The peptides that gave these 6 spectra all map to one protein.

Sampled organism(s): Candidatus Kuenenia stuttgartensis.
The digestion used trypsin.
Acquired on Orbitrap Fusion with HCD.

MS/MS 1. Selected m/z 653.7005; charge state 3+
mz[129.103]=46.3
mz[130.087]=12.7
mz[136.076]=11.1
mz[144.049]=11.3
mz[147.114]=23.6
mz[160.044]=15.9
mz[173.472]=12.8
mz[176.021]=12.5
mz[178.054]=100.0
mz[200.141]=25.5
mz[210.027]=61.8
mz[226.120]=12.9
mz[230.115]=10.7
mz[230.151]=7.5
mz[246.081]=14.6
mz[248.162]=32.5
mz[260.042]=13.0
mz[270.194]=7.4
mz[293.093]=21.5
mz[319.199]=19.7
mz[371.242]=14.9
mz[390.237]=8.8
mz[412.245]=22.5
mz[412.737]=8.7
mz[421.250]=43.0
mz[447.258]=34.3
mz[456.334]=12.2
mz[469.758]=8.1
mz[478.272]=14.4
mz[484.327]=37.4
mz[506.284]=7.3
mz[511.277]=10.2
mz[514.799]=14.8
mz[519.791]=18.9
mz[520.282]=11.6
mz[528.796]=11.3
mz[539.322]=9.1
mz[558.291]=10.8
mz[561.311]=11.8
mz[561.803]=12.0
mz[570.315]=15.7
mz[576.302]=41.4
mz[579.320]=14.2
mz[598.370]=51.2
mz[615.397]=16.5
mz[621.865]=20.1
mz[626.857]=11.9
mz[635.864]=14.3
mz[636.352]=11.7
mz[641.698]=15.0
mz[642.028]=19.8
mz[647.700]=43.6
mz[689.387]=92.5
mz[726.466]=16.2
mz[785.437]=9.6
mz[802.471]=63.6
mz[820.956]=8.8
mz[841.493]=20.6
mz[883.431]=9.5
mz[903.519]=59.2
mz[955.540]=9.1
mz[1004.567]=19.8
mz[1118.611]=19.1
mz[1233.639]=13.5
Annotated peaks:
* 129.103 = y1-H2O
* 130.087 = y1-NH3
* 147.114 = y1
* 230.151 = y2-H2O
* 248.162 = y2
* 270.194 = b2
* 319.199 = y3
* 371.242 = b3
* 390.237 = y4
* 412.245 = b7-H2O^2
* 412.737 = b7-NH3^2
* 421.250 = b7^2
* 447.258 = y5
* 456.334 = a4
* 469.758 = b8-NH3^2
* 478.272 = b8^2
* 484.327 = b4
* 519.791 = b9-H2O^2
* 520.282 = b9-NH3^2
* 528.796 = b9^2
* 558.291 = y6-H2O
* 570.315 = b10-H2O^2
* 576.302 = y6
* 579.320 = b10^2
* 598.370 = b5
* 626.857 = b11-H2O^2
* 635.864 = b11^2
* 647.700 = parent-H2O^3
* 689.387 = y7
* 726.466 = b6
* 785.437 = b14^2
* 802.471 = y8
* 820.956 = b15^2
* 841.493 = b7
* 903.519 = y9
* 955.540 = b8
* 1004.567 = y10
* 1118.611 = y11
* 1233.639 = y12
Assignment: RITINKDNTTIIEGAATK
Certainty: firm

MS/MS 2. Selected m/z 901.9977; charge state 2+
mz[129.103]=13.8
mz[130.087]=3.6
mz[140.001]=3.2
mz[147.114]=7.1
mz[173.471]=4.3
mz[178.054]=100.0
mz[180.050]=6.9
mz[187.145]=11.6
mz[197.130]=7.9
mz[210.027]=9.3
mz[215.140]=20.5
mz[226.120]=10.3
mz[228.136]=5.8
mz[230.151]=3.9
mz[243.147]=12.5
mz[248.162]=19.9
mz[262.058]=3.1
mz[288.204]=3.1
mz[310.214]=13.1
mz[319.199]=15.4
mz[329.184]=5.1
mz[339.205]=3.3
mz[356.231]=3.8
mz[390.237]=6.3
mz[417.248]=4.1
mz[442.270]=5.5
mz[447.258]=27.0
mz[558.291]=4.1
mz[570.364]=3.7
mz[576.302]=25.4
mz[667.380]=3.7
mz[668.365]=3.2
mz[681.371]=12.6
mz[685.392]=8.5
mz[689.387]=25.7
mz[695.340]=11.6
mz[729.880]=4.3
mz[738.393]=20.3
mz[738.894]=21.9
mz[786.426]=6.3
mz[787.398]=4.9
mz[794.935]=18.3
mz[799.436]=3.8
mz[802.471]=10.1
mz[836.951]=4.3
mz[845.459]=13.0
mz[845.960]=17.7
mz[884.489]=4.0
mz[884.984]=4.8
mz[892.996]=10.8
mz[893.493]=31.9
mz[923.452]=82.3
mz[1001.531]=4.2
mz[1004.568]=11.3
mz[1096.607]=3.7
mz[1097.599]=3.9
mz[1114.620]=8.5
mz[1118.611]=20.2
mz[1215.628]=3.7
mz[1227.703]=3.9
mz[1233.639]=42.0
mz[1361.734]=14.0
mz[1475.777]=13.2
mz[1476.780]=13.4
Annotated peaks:
* 129.103 = y1-H2O
* 130.087 = y1-NH3
* 147.114 = y1
* 187.145 = a2
* 197.130 = b2-H2O
* 215.140 = b2
* 228.136 = internal IN
* 230.151 = y2-H2O
* 243.147 = internal NK
* 248.162 = y2
* 310.214 = b3-H2O
* 319.199 = y3
* 329.184 = internal TIN
* 356.231 = internal INK
* 390.237 = y4
* 442.270 = b4
* 447.258 = y5
* 558.291 = y6-H2O
* 570.364 = b5
* 576.302 = y6
* 667.380 = b6-H2O
* 668.365 = b6-NH3
* 681.371 = y13^2
* 685.392 = b6
* 689.387 = y7
* 729.880 = y14-NH3^2
* 738.393 = y14^2
* 738.894 = y14^2 isotope
* 786.426 = y15-NH3^2
* 794.935 = y15^2
* 799.436 = b7
* 802.471 = y8
* 836.951 = y16-NH3^2
* 845.459 = y16^2
* 845.960 = y16^2 isotope
* 892.996 = parent-H2O^2
* 893.493 = parent-NH3^2
* 1001.531 = b9
* 1004.568 = y10
* 1096.607 = b10-H2O
* 1097.599 = b10-NH3
* 1114.620 = b10
* 1118.611 = y11
* 1215.628 = y12-H2O
* 1227.703 = b11
* 1233.639 = y12
* 1361.734 = y13
* 1475.777 = y14
* 1476.780 = y14 isotope
Assignment: ITINKDNTTIIEGAATK
Certainty: firm

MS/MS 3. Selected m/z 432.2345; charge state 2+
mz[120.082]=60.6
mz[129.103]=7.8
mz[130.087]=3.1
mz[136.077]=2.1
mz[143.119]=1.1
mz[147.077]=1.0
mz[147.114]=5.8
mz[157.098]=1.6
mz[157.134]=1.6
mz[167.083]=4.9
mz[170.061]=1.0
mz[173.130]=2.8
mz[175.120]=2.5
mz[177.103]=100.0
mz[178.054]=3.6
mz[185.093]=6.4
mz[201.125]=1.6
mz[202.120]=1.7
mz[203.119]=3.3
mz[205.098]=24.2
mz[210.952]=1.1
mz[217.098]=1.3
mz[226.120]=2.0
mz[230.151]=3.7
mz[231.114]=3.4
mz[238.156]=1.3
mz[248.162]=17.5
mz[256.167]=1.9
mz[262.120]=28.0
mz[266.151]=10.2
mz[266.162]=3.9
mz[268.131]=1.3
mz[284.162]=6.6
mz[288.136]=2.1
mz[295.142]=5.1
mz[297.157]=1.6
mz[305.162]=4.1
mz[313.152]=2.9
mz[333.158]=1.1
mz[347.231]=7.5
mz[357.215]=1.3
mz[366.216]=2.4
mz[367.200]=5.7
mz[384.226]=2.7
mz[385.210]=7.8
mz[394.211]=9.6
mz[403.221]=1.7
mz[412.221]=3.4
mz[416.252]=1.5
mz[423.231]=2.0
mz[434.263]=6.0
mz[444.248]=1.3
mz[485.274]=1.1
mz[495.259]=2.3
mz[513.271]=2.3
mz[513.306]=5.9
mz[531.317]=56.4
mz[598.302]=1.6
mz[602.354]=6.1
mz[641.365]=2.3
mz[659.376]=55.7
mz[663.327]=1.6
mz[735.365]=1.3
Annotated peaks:
* 120.082 = Imm-F
* 129.103 = y1-H2O
* 130.087 = y1-NH3
* 147.114 = y1
* 157.098 = internal PS-CO
* 167.083 = internal PS-H2O
* 173.130 = internal VT-CO
* 177.103 = a2
* 185.093 = internal PS
* 201.125 = internal VT
* 205.098 = b2
* 226.120 = internal GAP
* 230.151 = y2-H2O
* 248.162 = y2
* 262.120 = b3
* 266.151 = internal PSV-H2O
* 266.162 = y5^2
* 284.162 = internal PSV
* 305.162 = a4
* 313.152 = internal GAPS
* 333.158 = b4
* 347.231 = y3
* 385.210 = internal PSVT
* 416.252 = y4-H2O
* 423.231 = parent-H2O^2
* 434.263 = y4
* 513.306 = y5-H2O
* 531.317 = y5
* 598.302 = b7-H2O
* 602.354 = y6
* 641.365 = y7-H2O
* 659.376 = y7
Assignment: GFGAPSVTK
Certainty: firm

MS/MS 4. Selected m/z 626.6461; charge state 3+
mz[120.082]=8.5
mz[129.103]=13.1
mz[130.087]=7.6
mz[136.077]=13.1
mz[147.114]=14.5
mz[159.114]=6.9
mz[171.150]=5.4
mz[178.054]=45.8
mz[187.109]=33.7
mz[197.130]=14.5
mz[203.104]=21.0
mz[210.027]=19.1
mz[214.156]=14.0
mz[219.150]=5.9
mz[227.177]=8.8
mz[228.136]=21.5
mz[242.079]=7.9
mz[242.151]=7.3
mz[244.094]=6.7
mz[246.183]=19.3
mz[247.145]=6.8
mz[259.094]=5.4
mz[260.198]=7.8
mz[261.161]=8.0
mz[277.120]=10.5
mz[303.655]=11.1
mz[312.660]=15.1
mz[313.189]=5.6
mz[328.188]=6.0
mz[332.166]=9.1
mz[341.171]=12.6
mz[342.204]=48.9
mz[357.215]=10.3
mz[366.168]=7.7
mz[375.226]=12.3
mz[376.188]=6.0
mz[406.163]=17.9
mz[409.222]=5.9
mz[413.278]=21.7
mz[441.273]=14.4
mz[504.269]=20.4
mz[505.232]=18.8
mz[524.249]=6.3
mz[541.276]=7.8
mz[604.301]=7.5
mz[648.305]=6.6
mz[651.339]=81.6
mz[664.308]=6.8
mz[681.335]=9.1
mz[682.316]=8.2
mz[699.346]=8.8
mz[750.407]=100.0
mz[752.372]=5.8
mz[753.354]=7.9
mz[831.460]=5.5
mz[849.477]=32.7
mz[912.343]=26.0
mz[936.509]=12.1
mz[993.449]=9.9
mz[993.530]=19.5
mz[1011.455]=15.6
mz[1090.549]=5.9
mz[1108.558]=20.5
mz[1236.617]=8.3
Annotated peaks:
* 120.082 = Imm-F
* 129.103 = y1-H2O
* 130.087 = y1-NH3
* 147.114 = y1
* 159.114 = internal SV-CO
* 187.109 = internal SV
* 214.156 = a2
* 219.150 = internal VF-CO
* 242.151 = b2
* 244.094 = internal GAD
* 246.183 = y2
* 247.145 = internal VF
* 259.094 = internal EE
* 277.120 = internal FE
* 313.189 = b3
* 357.215 = y3-H2O
* 375.226 = y3
* 376.188 = internal VFE
* 406.163 = internal FEE
* 409.222 = b4-H2O
* 504.269 = y4
* 505.232 = internal VFEE
* 524.249 = b5-NH3
* 541.276 = b5
* 651.339 = y5
* 681.335 = b7-H2O
* 682.316 = b7-NH3
* 699.346 = b7
* 750.407 = y6
* 752.372 = b8-H2O
* 753.354 = b8-NH3
* 831.460 = y7-H2O
* 849.477 = y7
* 936.509 = y8
* 993.530 = y9
* 1011.455 = b11-H2O
* 1090.549 = y10-H2O
* 1108.558 = y10
* 1236.617 = y12
Assignment: QIANNTGADGSVVFEEVK
Certainty: firm

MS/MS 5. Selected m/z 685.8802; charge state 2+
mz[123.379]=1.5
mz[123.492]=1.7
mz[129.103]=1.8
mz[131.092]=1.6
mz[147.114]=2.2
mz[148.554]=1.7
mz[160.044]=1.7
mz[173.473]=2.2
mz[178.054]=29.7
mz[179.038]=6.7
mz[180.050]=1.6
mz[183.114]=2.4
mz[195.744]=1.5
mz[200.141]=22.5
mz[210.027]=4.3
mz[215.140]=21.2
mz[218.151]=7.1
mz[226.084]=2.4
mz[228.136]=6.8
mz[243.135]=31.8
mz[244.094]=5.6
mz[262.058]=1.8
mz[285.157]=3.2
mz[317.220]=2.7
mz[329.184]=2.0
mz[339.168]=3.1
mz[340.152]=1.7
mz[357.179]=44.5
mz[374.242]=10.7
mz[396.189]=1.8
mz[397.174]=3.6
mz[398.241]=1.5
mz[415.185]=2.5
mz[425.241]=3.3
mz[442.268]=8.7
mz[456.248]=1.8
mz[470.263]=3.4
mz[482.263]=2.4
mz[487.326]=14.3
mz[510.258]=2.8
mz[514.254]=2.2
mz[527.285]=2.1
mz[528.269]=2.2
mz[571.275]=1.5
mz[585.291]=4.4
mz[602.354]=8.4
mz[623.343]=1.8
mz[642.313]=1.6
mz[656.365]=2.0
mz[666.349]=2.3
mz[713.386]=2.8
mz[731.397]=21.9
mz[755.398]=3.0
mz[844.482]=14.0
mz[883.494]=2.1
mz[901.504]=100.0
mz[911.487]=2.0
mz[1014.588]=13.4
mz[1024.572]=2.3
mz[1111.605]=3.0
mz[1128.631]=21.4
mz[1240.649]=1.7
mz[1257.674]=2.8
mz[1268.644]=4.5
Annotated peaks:
* 129.103 = y1-H2O
* 147.114 = y1
* 200.141 = y2-H2O
* 215.140 = a2
* 218.151 = y2
* 226.084 = internal EN-H2O
* 228.136 = internal NI
* 243.135 = b2
* 244.094 = internal EN
* 285.157 = internal NIG
* 317.220 = y3
* 329.184 = a3
* 339.168 = b3-H2O
* 340.152 = b3-NH3
* 357.179 = b3
* 374.242 = y4
* 398.241 = internal NIGI
* 415.185 = internal GIED
* 442.268 = a4
* 470.263 = b4
* 487.326 = y5
* 510.258 = b5-NH3
* 527.285 = b5
* 602.354 = y6
* 623.343 = b6-NH3
* 713.386 = y7-H2O
* 731.397 = y7
* 844.482 = y8
* 883.494 = y9-H2O
* 901.504 = y9
* 1014.588 = y10
* 1111.605 = y11-NH3
* 1128.631 = y11
* 1240.649 = y12-NH3
* 1257.674 = y12
Assignment: LENIGIEDLGVAK
Certainty: firm

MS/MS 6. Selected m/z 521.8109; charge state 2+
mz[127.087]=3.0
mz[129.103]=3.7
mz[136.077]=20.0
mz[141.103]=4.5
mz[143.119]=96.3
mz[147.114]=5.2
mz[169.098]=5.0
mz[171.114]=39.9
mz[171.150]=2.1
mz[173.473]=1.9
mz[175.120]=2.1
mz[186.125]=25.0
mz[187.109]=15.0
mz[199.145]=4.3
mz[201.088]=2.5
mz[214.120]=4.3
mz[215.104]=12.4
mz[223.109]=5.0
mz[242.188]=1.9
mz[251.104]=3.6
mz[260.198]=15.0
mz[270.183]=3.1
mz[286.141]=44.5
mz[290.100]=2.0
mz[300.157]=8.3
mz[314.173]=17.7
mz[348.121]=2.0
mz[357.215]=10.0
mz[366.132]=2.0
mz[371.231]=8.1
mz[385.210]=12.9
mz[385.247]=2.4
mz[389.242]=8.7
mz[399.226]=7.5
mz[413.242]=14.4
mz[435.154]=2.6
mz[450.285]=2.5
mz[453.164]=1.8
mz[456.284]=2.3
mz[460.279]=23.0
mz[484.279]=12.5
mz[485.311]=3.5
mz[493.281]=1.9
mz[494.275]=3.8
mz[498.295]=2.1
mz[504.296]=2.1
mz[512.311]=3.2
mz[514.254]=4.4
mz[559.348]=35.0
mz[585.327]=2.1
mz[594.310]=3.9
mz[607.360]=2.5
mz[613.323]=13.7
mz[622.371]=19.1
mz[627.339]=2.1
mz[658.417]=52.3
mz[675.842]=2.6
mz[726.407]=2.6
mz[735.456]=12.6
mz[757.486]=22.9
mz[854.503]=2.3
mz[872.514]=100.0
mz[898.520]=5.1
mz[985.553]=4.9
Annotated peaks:
* 129.103 = y1-H2O
* 143.119 = a2
* 147.114 = y1
* 171.114 = b2
* 171.150 = internal VV-CO
* 187.109 = internal VD-CO
* 199.145 = internal VV
* 201.088 = internal AE
* 215.104 = internal VD
* 242.188 = y2-H2O
* 260.198 = y2
* 270.183 = internal VVA
* 286.141 = b3
* 300.157 = internal VAE
* 314.173 = internal VDV
* 357.215 = a4
* 371.231 = y3-H2O
* 385.210 = b4
* 389.242 = y3
* 399.226 = internal VVAE
* 413.242 = internal VDVV
* 456.284 = a5
* 460.279 = y4
* 484.279 = b5
* 559.348 = y5
* 658.417 = y6
* 757.486 = y7
* 854.503 = y8-H2O
* 872.514 = y8
Assignment: AVDVVVAELK
Certainty: firm

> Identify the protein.
Chaperonin GroEL (groEL, Q1PY41, Kuenenia stuttgartiensis).

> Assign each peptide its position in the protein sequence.
GFGAPSVTK (43-51), AVDVVVAELK (123-132), LENIGIEDLGVAK (309-321), RITINKDNTTIIEGAATK (322-339), ITINKDNTTIIEGAATK (323-339), QIANNTGADGSVVFEEVK (454-471).

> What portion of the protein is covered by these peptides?
68 of 539 residues; coverage 13%.